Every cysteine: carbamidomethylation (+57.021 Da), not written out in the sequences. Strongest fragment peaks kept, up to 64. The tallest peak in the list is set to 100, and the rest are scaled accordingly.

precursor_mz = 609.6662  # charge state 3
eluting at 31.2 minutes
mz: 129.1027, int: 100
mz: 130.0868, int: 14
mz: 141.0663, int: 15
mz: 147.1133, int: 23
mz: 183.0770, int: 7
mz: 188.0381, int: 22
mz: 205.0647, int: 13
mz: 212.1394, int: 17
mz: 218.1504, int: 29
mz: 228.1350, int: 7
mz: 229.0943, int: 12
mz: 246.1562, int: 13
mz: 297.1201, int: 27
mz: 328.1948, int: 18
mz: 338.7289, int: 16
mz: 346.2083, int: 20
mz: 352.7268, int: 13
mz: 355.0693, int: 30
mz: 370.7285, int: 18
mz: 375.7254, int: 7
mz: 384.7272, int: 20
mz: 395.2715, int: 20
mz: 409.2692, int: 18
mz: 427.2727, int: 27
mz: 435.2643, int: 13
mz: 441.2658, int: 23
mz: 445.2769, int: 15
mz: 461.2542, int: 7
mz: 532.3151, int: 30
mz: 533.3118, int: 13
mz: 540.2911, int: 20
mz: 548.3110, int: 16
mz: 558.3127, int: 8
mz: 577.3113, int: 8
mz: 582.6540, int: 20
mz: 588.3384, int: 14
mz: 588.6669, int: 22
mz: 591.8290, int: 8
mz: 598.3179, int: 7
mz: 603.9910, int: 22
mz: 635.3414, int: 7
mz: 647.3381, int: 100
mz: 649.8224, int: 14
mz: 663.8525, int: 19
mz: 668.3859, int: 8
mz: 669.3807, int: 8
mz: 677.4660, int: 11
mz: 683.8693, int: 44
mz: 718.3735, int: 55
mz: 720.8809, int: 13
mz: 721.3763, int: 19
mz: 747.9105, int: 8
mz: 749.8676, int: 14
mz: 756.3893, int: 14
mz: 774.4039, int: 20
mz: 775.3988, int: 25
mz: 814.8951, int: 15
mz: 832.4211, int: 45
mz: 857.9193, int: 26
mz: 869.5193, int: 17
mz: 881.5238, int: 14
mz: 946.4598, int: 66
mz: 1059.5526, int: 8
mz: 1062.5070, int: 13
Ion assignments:
147.1133,y1
218.1504,y2
346.2083,y3
445.2769,y4
532.3151,y5
647.3381,y6
718.3735,y7
832.4211,y8
946.4598,y9
1059.5526,y10
635.3414,y12(2+)
683.8693,y13(2+)
747.9105,y14(2+)
205.0647,b2
461.2542,b4
558.3127,b5
384.7272,b7(2+)
881.5238,b8
441.2658,b8(2+)
129.1027,y1-H2O
130.0868,y1-NH3
141.0663,b2-CH4SO
540.2911,b5-H2O
375.7254,b7-H2O(2+)
603.9910,prec-NH3(3+)
228.1350,int. LN
229.0943,int. NN
Proposed sequence: GM[Oxidation]KKPPLLNNADSVQAK, almost certain
Elemental formula: C78H135N23O25S | Error: +2.6 ppm | Bonds covered: 14 of 16 | Source protein: Poly [ADP-ribose] polymerase 1 (PARP1, P09874) | Position in protein: 745-761 | Measured neutral mass: 1825.977 Da | Residues whose order the peaks leave open: G1-M2, P6-L7

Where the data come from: The analysed material came from Homo sapiens. Recorded for this sample: treatment: SP1 motif DNA; method: label-free; reduction/alkylation: TCEP and MMTS. Fragmentation method: HCD.